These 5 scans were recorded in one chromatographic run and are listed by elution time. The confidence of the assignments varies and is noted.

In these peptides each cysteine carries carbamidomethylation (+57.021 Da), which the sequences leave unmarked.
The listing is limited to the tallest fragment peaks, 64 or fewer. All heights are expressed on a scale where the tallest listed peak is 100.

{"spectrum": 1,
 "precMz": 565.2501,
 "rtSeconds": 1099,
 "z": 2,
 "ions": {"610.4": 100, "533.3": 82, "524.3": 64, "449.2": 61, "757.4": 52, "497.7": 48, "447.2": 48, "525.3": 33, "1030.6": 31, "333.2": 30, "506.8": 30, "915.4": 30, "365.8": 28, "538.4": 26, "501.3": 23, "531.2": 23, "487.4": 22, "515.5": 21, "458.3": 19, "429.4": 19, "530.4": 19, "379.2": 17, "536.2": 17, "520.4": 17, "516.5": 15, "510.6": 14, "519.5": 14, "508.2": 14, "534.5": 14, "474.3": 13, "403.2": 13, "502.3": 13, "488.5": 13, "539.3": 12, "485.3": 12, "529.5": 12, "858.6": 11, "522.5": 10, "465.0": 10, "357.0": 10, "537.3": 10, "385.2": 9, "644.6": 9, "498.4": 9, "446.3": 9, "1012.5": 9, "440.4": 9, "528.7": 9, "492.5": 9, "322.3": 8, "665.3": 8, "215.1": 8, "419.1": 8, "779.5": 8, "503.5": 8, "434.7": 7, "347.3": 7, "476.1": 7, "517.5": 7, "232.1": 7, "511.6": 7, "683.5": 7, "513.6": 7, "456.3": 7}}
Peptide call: VS(+27.99)GTM(+15.99)YNTGR
ID confidence: 60%
Also possible: (+27.99)-VSGTM(+15.99)YNTGR (30%)
Localization is not certain.
Interpreted peaks (first sequence): 232.1: y2; 333.2: y3; 447.2: y4; 610.4: y5; 757.4: y6; 379.2: y6(2+); 858.6: y7; 915.4: y8; 458.3: y8(2+); 1030.6: y9; 215.1: b2; 520.4: b5; 683.5: b6; 665.3: b6-18; 779.5: b7-18

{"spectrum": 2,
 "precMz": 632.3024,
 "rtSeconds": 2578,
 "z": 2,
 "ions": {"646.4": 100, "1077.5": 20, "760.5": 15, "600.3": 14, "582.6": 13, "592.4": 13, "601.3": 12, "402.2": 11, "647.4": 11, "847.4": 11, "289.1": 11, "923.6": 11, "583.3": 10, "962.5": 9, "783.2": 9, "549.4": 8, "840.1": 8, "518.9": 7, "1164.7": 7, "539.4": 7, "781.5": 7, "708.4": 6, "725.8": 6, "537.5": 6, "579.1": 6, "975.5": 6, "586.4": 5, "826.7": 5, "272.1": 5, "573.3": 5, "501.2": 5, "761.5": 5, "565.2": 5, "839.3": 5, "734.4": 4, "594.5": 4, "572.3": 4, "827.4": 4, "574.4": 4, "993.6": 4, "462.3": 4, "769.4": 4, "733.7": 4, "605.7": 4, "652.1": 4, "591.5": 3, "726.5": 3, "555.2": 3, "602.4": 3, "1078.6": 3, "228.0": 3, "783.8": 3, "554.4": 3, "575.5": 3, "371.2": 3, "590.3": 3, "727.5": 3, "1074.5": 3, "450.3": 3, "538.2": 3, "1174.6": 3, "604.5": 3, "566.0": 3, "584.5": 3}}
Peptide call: VSDS(+27.99)SNPFLNR
ID confidence: 75%
Also possible: VSDSS(+27.99)NPFLNR (15%)
Localization is not certain.
Interpreted peaks (first sequence): 289.1: y2; 402.2: y3; 549.4: y4; 646.4: y5; 760.5: y6; 847.4: y7; 962.5: y8; 1077.5: y9; 539.4: y9(2+); 1164.7: y10; 975.5: b9; 272.1: y2-17; 600.3: b6-18; 590.3: a6; 647.4: y5+i; 761.5: y6+i; 1078.6: y9+i

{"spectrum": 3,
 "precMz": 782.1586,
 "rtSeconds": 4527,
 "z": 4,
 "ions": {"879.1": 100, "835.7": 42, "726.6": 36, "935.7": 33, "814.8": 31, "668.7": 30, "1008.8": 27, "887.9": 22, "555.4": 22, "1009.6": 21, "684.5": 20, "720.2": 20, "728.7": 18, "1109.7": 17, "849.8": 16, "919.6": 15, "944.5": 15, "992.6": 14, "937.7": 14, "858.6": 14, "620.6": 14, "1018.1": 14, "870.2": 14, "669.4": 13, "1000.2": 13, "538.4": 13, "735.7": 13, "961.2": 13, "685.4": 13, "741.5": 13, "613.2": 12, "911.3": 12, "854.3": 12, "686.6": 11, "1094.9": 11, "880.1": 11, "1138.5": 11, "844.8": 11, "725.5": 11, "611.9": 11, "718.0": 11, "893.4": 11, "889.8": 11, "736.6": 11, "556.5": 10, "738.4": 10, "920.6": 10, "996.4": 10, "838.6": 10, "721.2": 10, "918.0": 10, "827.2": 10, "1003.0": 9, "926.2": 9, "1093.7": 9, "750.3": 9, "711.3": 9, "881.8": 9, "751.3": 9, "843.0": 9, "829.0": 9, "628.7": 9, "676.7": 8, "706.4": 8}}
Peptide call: unassigned

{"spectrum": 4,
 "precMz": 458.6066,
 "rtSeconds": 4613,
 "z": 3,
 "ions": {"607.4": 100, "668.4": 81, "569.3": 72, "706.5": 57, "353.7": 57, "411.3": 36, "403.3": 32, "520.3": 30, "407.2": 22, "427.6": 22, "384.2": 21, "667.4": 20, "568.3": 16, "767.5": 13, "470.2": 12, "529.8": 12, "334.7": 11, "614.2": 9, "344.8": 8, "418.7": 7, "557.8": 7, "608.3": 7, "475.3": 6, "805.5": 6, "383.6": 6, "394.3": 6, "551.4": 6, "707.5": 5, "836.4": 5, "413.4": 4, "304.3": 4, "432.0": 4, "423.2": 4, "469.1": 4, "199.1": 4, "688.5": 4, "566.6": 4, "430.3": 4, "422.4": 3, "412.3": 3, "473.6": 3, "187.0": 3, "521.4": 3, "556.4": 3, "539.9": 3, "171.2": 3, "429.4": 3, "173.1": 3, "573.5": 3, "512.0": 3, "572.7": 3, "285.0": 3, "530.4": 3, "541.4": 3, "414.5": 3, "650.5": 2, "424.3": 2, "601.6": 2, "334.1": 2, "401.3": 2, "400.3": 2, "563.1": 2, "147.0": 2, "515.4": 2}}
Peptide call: SPN(+0.98)GLVVVSIFIK
ID confidence: 90%
Also possible: none
Chemical formula: C65H108N14O18
Explained intensity: 70%
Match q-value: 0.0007
Interpreted peaks: 407.2: y3; 520.3: y4; 607.4: y5; 706.5: y6; 353.7: y6(2+); 805.5: y7; 403.3: y7(2+); 470.2: b5; 569.3: b6; 668.4: b7; 334.7: b7(2+); 767.5: b8; 384.2: b8(2+); 427.6: b9(2+); 614.2: b12(2+); 521.4: y4+i; 608.3: y5+i; 707.5: y6+i

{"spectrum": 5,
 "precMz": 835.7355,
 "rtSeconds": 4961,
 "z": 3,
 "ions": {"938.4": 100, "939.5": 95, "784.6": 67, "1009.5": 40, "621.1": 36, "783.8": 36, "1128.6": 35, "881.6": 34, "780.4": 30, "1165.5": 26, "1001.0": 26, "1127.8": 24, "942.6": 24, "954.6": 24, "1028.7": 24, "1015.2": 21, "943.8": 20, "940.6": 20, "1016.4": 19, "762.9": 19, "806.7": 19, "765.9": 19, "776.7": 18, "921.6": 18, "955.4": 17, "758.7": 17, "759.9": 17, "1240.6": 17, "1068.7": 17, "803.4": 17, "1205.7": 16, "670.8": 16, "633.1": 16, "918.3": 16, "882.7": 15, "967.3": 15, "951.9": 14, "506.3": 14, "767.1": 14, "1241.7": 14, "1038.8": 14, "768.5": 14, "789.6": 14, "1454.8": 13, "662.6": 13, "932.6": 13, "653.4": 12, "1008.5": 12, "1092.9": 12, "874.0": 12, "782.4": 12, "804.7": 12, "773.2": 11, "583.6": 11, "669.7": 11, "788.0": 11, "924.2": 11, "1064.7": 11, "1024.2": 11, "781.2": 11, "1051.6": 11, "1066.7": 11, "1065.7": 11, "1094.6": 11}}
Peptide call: TM(+15.99)IIYFDQ(+0.98)VLVNIGNNFDSER
ID confidence: 50%
Also possible: TM(+15.99)IIYFDQVLVN(+0.98)IGNNFDSER (15%)
Localization is not certain.
Interpreted peaks (first sequence): 506.3: y4; 653.4: y5; 881.6: y7; 938.4: y8; 1051.6: y9; 1165.5: y10; 583.6: y10(2+); 633.1: y11(2+); 803.4: y14(2+); 1128.6: b9; 621.1: b10(2+); 670.8: b11(2+); 1454.8: b12; 784.6: b13(2+); 882.7: y7+i

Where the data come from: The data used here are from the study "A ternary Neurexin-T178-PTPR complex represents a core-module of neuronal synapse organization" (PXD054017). Species in the dataset: Mus musculus and Rattus norvegicus. Experimental condition: material: brain membrane fraction; treatment: affinity purification with anti-NRX1-3; method: Orbitrap Elite, CID top10. The enzyme used for digestion was trypsin. Tandem mass spectra were obtained by CID. The fragment scans are low resolution (about ±0.5 m/z).